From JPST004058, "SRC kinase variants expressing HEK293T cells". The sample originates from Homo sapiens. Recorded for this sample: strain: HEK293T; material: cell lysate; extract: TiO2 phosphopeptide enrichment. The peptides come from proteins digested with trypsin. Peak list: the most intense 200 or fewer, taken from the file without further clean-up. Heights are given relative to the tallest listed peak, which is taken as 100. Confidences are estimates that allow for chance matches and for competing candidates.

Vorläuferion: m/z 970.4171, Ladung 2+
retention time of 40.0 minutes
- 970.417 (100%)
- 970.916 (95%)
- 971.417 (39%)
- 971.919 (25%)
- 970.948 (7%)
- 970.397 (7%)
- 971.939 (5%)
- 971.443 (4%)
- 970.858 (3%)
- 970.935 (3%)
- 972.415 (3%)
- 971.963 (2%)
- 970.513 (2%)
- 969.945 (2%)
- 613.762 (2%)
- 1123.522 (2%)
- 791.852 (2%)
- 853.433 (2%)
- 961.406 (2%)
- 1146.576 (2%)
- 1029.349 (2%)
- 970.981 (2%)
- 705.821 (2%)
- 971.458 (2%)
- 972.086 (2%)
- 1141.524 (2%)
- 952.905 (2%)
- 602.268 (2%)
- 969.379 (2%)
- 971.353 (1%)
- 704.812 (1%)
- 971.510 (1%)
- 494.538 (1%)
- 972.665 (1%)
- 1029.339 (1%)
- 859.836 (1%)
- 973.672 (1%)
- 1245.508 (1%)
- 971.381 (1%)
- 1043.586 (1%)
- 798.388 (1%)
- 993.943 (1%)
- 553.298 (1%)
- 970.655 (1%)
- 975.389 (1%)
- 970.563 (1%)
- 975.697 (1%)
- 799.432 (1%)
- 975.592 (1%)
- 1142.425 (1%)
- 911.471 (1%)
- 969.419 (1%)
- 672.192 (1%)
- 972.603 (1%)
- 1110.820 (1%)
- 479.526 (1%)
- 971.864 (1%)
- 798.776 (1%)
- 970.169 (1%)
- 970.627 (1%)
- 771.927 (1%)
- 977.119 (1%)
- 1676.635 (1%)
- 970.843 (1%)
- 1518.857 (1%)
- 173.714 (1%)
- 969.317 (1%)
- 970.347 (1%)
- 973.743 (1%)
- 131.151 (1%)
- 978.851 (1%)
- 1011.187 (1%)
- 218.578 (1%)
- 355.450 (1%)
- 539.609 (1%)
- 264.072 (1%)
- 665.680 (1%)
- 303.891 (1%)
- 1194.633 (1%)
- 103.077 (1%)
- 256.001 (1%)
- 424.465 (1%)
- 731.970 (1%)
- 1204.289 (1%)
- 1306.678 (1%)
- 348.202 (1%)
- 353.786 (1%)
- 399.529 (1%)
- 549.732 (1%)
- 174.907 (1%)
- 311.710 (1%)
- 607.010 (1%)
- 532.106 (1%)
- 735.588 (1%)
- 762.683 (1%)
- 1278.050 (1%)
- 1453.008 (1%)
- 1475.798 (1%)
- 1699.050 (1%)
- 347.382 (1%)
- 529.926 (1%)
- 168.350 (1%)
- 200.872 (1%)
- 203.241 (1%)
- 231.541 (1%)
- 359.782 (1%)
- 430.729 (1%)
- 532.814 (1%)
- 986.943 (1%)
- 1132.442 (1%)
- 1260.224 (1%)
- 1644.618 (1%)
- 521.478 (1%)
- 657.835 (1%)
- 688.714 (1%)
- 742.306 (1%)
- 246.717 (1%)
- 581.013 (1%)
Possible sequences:
1. GWDSSHEDDLPVY(ph)LAR (prob. 0.40)
Precursor neutral mass: 1938.820 Da
Fragment annotation:
parent++	970.417
y9-H2O	1123.522
parent-H2O++	961.406
b9	1029.349
y9	1141.524
y4	602.268
y6	798.388
b10	1142.425
y7	911.471